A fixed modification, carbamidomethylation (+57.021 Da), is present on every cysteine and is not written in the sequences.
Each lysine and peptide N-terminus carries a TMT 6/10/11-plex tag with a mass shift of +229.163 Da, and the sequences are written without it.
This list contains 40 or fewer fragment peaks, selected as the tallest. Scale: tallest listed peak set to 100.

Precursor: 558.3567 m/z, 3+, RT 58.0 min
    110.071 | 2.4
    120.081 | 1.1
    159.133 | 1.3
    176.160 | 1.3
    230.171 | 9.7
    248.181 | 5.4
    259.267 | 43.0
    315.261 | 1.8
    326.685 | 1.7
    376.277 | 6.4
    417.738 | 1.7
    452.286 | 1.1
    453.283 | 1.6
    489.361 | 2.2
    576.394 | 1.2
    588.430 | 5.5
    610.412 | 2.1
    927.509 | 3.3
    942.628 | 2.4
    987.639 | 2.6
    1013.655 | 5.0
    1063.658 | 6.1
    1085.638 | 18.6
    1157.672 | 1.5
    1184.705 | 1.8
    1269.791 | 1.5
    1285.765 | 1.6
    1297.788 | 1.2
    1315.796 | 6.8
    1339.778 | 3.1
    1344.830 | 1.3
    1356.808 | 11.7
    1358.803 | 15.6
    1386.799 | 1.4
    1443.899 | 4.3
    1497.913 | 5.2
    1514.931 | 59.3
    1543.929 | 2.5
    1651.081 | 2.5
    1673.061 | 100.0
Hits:
1) VKYVDVIK with a sodium ion in place of a proton (+21.982 Da) (unlocalised) (40%)
Peaks accounted for: tag ion at 230.171 | y1 at 376.277 | y2 at 489.361 | y3 at 588.430 | b5 at 1085.638 | b6 at 1184.705 | a7 at 1269.791 | b7 at 1297.788 | y7 at 1344.830 | parent at 1673.061

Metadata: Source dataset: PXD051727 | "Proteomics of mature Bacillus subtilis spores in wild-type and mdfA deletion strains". Biological source: Bacillus subtilis PY79. Sample details: strain: PY79; material: mature spores; extract: high pH reversed-phase peptide fraction; fraction: 6. The proteins had been digested by trypsin. Instrument of acquisition: Orbitrap Fusion.